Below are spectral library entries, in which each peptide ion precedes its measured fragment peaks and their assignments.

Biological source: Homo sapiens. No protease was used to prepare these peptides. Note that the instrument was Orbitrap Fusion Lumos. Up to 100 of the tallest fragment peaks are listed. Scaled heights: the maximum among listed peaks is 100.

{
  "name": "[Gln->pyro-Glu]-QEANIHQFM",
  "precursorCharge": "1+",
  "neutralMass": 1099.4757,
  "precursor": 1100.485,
  "mz": [104.258, 110.071, 110.442, 111.858, 112.683, 113.662, 114.427, 115.993, 119.271, 119.882, 128.784, 139.500, 151.952, 155.092, 176.297, 179.851, 185.096, 186.086, 216.352, 216.651, 221.104, 235.944, 251.150, 265.726, 266.089, 266.124, 268.317, 277.312, 296.193, 300.877, 312.118, 323.152, 333.298, 359.402, 360.613, 371.824, 381.140, 381.266, 398.165, 426.161, 429.630, 441.967, 445.368, 452.574, 490.769, 492.904, 494.221, 511.249, 514.356, 522.116, 526.869, 527.203, 532.427, 536.468, 539.244, 545.515, 562.245, 598.369, 625.599, 631.281, 648.311, 666.431, 676.304, 693.329, 703.022, 745.371, 761.689, 781.908, 804.363, 813.573, 814.466, 832.105, 850.330, 867.093, 929.412, 932.299, 954.313, 1069.994, 1070.211],
  "rel": [4, 79, 4, 5, 5, 5, 5, 5, 6, 6, 6, 5, 11, 13, 7, 7, 12, 22, 11, 8, 14, 11, 13, 8, 14, 61, 13, 14, 14, 14, 18, 14, 14, 13, 14, 14, 24, 15, 24, 68, 15, 15, 15, 15, 16, 17, 20, 40, 18, 17, 16, 26, 17, 17, 79, 16, 23, 18, 17, 21, 31, 17, 100, 39, 19, 23, 21, 17, 39, 21, 21, 19, 19, 21, 19, 19, 19, 23, 22],
  "label": ["", "imm H", "", "", "", "", "", "", "", "", "", "", "", "", "", "", "", "", "", "", "", "", "", "", "", "", "", "", "", "", "b3", "", "", "", "", "", "", "", "a4", "b4", "", "", "", "", "", "", "", "a5", "", "", "", "", "", "", "b5", "", "y4", "", "", "", "a6", "", "b6", "", "", "", "", "", "b7", "", "", "", "", "", "", "", "", "", ""]
}
Assignment confidence: 99%

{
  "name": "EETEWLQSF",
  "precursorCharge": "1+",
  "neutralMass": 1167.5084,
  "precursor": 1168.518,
  "mz": [120.080, 130.065, 131.118, 159.091, 166.086, 187.071, 198.087, 202.082, 203.102, 213.087, 216.098, 223.071, 225.123, 231.097, 241.081, 242.149, 243.112, 243.133, 253.117, 255.148, 258.108, 259.092, 270.123, 272.175, 283.144, 288.134, 296.123, 298.118, 300.117, 300.170, 314.135, 316.129, 324.118, 329.181, 330.166, 331.124, 342.128, 345.155, 346.139, 351.078, 352.113, 360.138, 363.166, 364.149, 370.123, 372.153, 372.176, 381.176, 383.207, 387.149, 388.133, 399.164, 400.150, 411.202, 417.176, 425.167, 428.199, 428.229, 429.212, 443.176, 444.208, 445.170, 453.160, 455.211, 461.186, 464.164, 471.171, 482.205, 489.181, 500.214, 501.198, 513.228, 528.207, 530.259, 539.236, 546.218, 557.246, 602.262, 611.249, 612.229, 629.257, 630.242, 639.242, 641.293, 647.265, 657.249, 659.302, 675.261, 725.311, 741.971, 742.337, 746.249, 760.355, 770.336, 788.347, 850.988, 966.626, 994.942, 1067.676, 1129.233],
  "rel": [14, 9, 8, 81, 29, 8, 11, 9, 11, 36, 14, 8, 12, 78, 29, 41, 6, 10, 6, 13, 8, 45, 7, 43, 6, 6, 6, 21, 8, 27, 7, 37, 50, 6, 9, 20, 100, 8, 10, 11, 6, 36, 43, 11, 9, 9, 9, 10, 6, 6, 6, 12, 20, 22, 60, 8, 6, 15, 17, 14, 7, 15, 87, 8, 7, 7, 55, 6, 48, 6, 21, 11, 18, 12, 10, 15, 13, 11, 10, 15, 14, 13, 16, 14, 35, 47, 10, 35, 6, 6, 7, 6, 7, 20, 34, 6, 8, 7, 7, 6],
  "label": ["imm F", "", "", "imm W", "y1", "", "", "", "", "", "", "", "", "a2", "", "", "", "", "y2", "", "", "b2", "", "", "", "", "", "", "", "", "", "", "", "internal LQS", "", "", "", "", "", "", "", "b3", "y3-18", "", "", "", "", "y3", "", "", "", "internal TEW-18", "", "internal EWL-18", "internal TEW", "", "", "internal WLQ", "internal EWL", "", "", "", "", "", "a4", "", "b4-18", "", "b4", "", "", "", "", "internal TEWL", "", "internal ETEW", "", "", "", "", "", "", "", "", "a5", "b5-18", "", "b5", "", "", "", "", "a6", "b6-18", "b6", "", "", "", "", ""]
}
Assignment confidence: 99%

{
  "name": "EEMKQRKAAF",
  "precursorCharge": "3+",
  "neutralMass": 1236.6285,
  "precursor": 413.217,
  "mz": [102.055, 104.053, 110.071, 120.081, 129.102, 136.076, 160.942, 161.002, 162.938, 162.998, 166.086, 167.082, 178.952, 178.965, 180.948, 195.076, 213.086, 220.945, 224.997, 231.097, 237.123, 238.955, 238.968, 240.951, 240.964, 241.082, 254.927, 256.923, 259.092, 260.142, 272.938, 274.934, 292.944, 306.701, 307.168, 318.985, 322.504, 327.188, 332.940, 334.937, 337.707, 342.218, 343.187, 358.191, 360.711, 393.743, 407.546, 416.246, 416.744, 456.740, 457.242, 458.758, 463.253, 467.276, 472.262, 474.739, 481.266, 501.264, 505.266, 527.006, 527.732, 537.282, 555.338, 589.721, 592.354, 612.394, 616.702, 683.430, 704.379, 719.157, 720.416, 783.415, 785.811, 801.400, 802.502, 805.782, 808.888, 814.470, 848.508, 903.103, 926.837, 952.400, 955.511, 965.494, 979.547, 983.508, 990.651, 1026.549, 1036.532, 1037.447, 1054.543, 1072.554, 1090.573, 1108.592, 1156.593, 1173.616, 1201.606, 1219.621],
  "rel": [2, 3, 1, 31, 10, 1, 6, 1, 2, 2, 21, 1, 1, 1, 5, 3, 4, 1, 2, 4, 3, 1, 1, 20, 5, 3, 2, 17, 1, 1, 9, 71, 4, 1, 2, 3, 2, 2, 7, 100, 1, 2, 1, 1, 2, 2, 3, 2, 3, 2, 2, 1, 2, 2, 1, 3, 1, 4, 2, 1, 2, 2, 2, 1, 1, 1, 1, 2, 1, 1, 5, 3, 1, 2, 5, 1, 1, 7, 14, 1, 1, 1, 9, 24, 21, 17, 2, 28, 5, 1, 37, 26, 11, 5, 3, 37, 5, 68],
  "label": ["a1", "imm M", "", "imm F", "", "", "", "", "", "", "y1", "", "", "", "", "", "", "", "", "a2", "y2", "", "", "", "", "b2-18", "", "", "b2", "", "", "", "", "", "", "", "", "y8^3", "", "", "", "", "", "", "y6^2", "", "", "y7-17^2", "", "b7-18^2", "", "", "", "", "", "", "", "b8^2", "", "", "", "", "", "", "y5", "", "", "", "", "", "y6", "", "", "", "", "", "", "", "y7", "", "", "", "", "", "y8", "b8-18", "", "", "", "", "b9-18", "b9", "y9-18", "y9", "", "", "", ""]
}
Assignment confidence: 99%

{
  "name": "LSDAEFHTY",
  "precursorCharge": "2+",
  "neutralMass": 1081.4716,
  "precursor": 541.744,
  "mz": [110.071, 120.081, 125.107, 132.102, 136.076, 155.081, 155.117, 159.076, 165.054, 166.086, 173.092, 173.128, 182.081, 183.112, 201.087, 201.123, 203.066, 205.097, 217.081, 231.097, 233.092, 239.113, 251.102, 257.196, 274.103, 279.096, 283.128, 285.133, 295.164, 298.139, 316.114, 316.149, 359.190, 373.134, 385.134, 386.181, 401.694, 402.175, 403.145, 414.176, 420.187, 485.213, 515.224, 549.244, 567.255, 572.244, 586.261, 597.262, 600.240, 649.366, 655.314, 657.265, 659.277, 663.779, 669.264, 673.327, 674.328, 678.287, 683.277, 687.272, 696.297, 701.288, 710.347, 744.296, 749.323, 758.416, 759.417, 767.334, 770.311, 771.396, 786.414, 787.411, 788.319, 800.355, 802.394, 803.393, 846.341, 852.439, 864.350, 865.438, 872.500, 881.451, 882.360, 899.493, 900.494, 902.438, 916.419, 918.413, 933.366, 951.381, 961.369, 969.392, 979.375, 986.634, 1046.444, 1064.456],
  "rel": [3, 3, 2, 1, 6, 1, 3, 2, 2, 1, 5, 27, 7, 2, 5, 21, 2, 1, 1, 2, 1, 3, 2, 4, 2, 2, 4, 6, 2, 6, 2, 7, 1, 1, 1, 3, 2, 6, 2, 3, 21, 3, 2, 8, 14, 5, 4, 2, 12, 1, 3, 1, 5, 1, 2, 4, 8, 6, 3, 12, 13, 12, 2, 1, 6, 2, 3, 27, 3, 1, 6, 17, 13, 2, 2, 16, 1, 2, 20, 1, 1, 3, 72, 1, 6, 1, 2, 1, 4, 29, 3, 100, 6, 3, 2, 3],
  "label": ["imm H", "imm F", "", "", "imm Y", "", "", "", "", "", "internal AE-28", "a2", "y1", "b2-18", "internal AE", "b2", "internal SD", "", "", "", "", "internal HT", "", "", "internal SDA", "", "y2", "internal FH", "", "b3-18", "internal DAE", "b3", "", "", "", "internal FHT", "", "y3-18", "internal SDAE", "internal EFH", "y3", "internal AEFH", "internal EFHT", "y4-18", "y4", "", "", "", "", "", "", "", "", "", "", "", "", "y5-18", "", "", "y5", "", "", "", "y6-18", "", "", "y6", "", "", "", "", "", "b7", "", "", "", "", "y7-18", "", "", "", "y7", "", "", "", "", "", "", "y8-18", "", "y8", "", "", "", ""]
}
Assignment confidence: 99%